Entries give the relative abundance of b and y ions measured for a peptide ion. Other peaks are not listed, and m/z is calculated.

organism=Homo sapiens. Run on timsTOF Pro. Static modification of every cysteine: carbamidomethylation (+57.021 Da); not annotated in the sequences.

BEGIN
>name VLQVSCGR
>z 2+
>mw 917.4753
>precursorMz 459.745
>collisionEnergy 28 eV
392.1711; 60.5 y3+,
479.2031; 55.1 y4+,
578.2715; 100.0 y5+,
706.3301; 52.4 y6+,
819.4141; 43.5 y7+
END

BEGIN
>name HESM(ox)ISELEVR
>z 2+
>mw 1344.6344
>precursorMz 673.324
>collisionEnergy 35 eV
267.1088; 84.4 b2+,
274.1874; 100.0 y2+,
354.1408; 43.7 b3+,
516.3140; 46.7 y4+,
614.2603; 55.6 b5+,
645.3566; 94.8 y5+,
732.3887; 43.7 y6+,
830.3349; 85.2 b7+,
845.4727; 71.1 y7+,
992.5081; 49.6 y8+,
1079.5402; 84.4 y9+,
1208.5828; 39.3 y10+
END

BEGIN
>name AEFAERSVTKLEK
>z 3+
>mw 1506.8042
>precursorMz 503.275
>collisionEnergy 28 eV
276.1554; 40.4 y2+,
348.1554; 20.3 b3+,
389.2395; 65.2 y3+,
480.7955; 27.6 y8++,
517.3344; 35.9 y4+,
545.3168; 34.5 y9++,
580.8353; 37.2 y10++,
618.3821; 45.9 y5+,
654.3695; 91.4 y11++,
718.8908; 100.0 y12++,
804.4825; 28.3 y7+,
1119.5793; 12.1 b10+
END

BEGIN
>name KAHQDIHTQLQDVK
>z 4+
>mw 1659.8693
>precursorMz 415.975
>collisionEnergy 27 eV
246.1812; 35.5 y2+,
290.6455; 53.0 b5++,
361.2082; 47.6 y3+,
415.7170; 45.2 b7++,
466.2408; 78.9 b8++,
580.2838; 100.0 b5+,
586.8122; 79.5 b10++,
602.3508; 55.4 y5+,
693.3679; 50.6 b6+,
730.4094; 30.1 y6+,
731.3759; 88.6 y12++,
830.4268; 30.1 b7+,
831.4570; 24.1 y7+
END

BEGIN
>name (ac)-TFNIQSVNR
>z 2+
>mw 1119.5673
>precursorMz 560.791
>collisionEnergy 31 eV
388.2303; 57.3 y3+,
475.2623; 86.4 y4+,
603.3209; 100.0 y5+,
646.3195; 90.9 b5+,
832.4199; 64.6 b7+,
946.4629; 66.4 b8+,
977.5163; 85.4 y8+
END

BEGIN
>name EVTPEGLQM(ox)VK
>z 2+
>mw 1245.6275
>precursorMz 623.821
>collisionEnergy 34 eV
521.2752; 35.8 y4+,
634.3593; 43.6 y5+,
691.3807; 46.6 y6+,
820.4233; 42.2 y7+,
917.4761; 100.0 y8+,
1018.5237; 25.5 y9+,
1117.5922; 52.0 y10+
END

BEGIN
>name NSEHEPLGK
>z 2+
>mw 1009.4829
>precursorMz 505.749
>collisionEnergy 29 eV
414.2711; 100.0 y4+,
468.1837; 38.7 b4+,
543.3137; 47.5 y5+,
597.2263; 53.1 b5+,
694.2791; 19.4 b6+,
809.4152; 37.5 y7+,
864.3846; 42.5 b8+,
896.4472; 44.4 y8+
END

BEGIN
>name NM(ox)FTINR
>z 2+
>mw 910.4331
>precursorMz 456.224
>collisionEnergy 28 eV
262.0856; 38.5 b2+,
289.1619; 38.2 y2+,
402.2459; 35.7 y3+,
409.1540; 29.7 b3+,
503.2936; 80.6 y4+,
650.3621; 100.0 y5+
END

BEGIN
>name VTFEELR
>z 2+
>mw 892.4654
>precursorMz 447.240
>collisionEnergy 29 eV
288.2030; 52.3 y2+,
417.2456; 27.9 y3+,
546.2882; 34.7 y4+,
693.3566; 48.0 y5+,
719.3610; 26.3 b6+,
794.4043; 100.0 y6+
END

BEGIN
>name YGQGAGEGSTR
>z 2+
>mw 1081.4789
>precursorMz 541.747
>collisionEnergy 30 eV
349.1506; 37.0 b3+,
406.1721; 29.3 b4+,
420.2201; 44.3 y4+,
534.2307; 51.3 b6+,
549.2627; 4.0 y5+,
606.2842; 35.9 y6+,
663.2733; 20.5 b7+,
677.3213; 27.8 y7+,
734.3428; 100.0 y8+,
862.4013; 24.9 y9+,
919.4228; 27.8 y10+
END

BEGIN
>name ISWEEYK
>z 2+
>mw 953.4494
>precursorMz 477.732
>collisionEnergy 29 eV
310.1761; 2.5 y2+,
439.2187; 18.6 y3+,
568.2613; 38.8 y4+,
754.3406; 17.7 y5+,
841.3727; 100.0 y6+
END

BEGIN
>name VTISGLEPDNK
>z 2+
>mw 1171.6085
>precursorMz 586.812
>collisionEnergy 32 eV
261.1557; 69.6 y2+,
314.2074; 28.7 b3+,
376.1827; 28.7 y3+,
401.2395; 31.7 b4+,
473.2354; 40.3 y4+,
602.2780; 51.2 y5+,
700.3876; 34.3 b7+,
715.3621; 31.0 y6+,
772.3835; 100.0 y7+,
859.4156; 56.8 y8+,
972.4996; 37.0 y9+,
1073.5474; 20.1 y10+
END

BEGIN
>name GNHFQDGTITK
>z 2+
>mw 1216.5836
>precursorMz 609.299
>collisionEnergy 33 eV
248.1605; 26.0 y2+,
309.1306; 50.0 b3+,
456.1990; 54.2 b4+,
584.2576; 100.0 b5+,
634.3406; 99.0 y6+,
699.2845; 66.7 b6+,
762.3992; 72.9 y7+,
857.3536; 61.5 b8+,
909.4677; 99.0 y8+,
1046.5265; 61.5 y9+,
1071.4854; 19.8 b10+
END

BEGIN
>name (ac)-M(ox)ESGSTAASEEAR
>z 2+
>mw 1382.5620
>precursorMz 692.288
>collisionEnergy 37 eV
246.1561; 42.0 y2+,
375.1987; 74.1 y3+,
406.1279; 44.7 b3+,
463.1493; 100.0 b4+,
504.2412; 61.6 y4+,
591.2733; 50.9 y5+,
662.3104; 79.4 y6+,
733.3475; 88.4 y7+,
834.3952; 50.9 y8+,
921.4272; 31.2 y9+,
978.4487; 43.8 y10+,
1065.4807; 64.3 y11+,
1194.5233; 57.1 y12+
END